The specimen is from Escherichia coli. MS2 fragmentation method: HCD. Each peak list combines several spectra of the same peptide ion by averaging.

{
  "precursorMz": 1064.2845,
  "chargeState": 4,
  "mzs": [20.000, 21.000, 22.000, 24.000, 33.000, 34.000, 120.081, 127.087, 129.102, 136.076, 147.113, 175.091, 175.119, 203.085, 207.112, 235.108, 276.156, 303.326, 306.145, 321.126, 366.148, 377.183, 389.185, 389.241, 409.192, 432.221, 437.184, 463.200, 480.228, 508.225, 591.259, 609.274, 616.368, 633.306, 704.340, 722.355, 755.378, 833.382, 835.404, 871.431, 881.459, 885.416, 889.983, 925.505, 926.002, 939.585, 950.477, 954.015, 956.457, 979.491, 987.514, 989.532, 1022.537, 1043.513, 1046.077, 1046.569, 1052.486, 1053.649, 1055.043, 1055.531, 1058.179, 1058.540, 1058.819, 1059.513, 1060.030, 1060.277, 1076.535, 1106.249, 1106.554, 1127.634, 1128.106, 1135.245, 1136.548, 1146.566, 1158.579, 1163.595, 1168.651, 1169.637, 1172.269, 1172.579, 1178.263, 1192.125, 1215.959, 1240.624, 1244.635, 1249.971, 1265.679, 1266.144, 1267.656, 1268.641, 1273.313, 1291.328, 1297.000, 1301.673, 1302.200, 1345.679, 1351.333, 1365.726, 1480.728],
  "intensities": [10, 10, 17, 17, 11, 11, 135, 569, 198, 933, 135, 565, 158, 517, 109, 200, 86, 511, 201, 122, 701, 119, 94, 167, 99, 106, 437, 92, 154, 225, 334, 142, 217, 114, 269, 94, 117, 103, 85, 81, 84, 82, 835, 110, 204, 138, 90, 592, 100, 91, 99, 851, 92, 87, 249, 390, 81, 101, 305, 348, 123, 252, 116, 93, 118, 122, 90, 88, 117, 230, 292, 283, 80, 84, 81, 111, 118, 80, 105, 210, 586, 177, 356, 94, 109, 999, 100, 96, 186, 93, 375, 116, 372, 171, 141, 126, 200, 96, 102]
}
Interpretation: AMYAATIESELDTEKAFEYIAGAPQEQKDNPLINILEK (confident)
Modifications: none | Formula: C189H297N45O64S | Theoretical neutral mass: 4253.1090 Da | Explained intensity: 61% | Order not shown by the fragments: A1-M2, E10-A16, E18-Y19, P24-K28, D29-N30, P31-I33, N34-I35
Explained peaks:
F immonium: 120.081
y1-H2O: 129.102
Y immonium: 136.076
y1: 147.113
a2: 175.091
b2: 203.085
internal-YA-CO: 207.112
internal-YA: 235.108
y2: 276.156
internal-YAA: 306.145
b3: 366.148
y3: 389.241
a4: 409.192
b4: 437.184
a5: 480.228
b5: 508.225
b6-H2O: 591.259
b6: 609.274
y5: 616.368
b7-H2O: 704.340
b7: 722.355
b8-H2O: 833.382
y15-NH3^2: 881.459
y15^2: 889.983
y16^2: 925.505
y16^2 iso1: 926.002
y8: 939.585
y17^2: 954.015
y18^2: 989.532
y19^2: 1046.077
y19^2 iso1: 1046.569
p-NH3^4: 1060.030
p-NH3^4 iso1: 1060.277
y29^3: 1106.249
y30^3: 1135.245
y10: 1168.651
y10 iso1: 1169.637
y31^3: 1178.263
y21^2: 1192.125
y32^3: 1215.959
y22^2: 1265.679
y34^3: 1273.313
y35^3: 1297.000
y36^3: 1351.333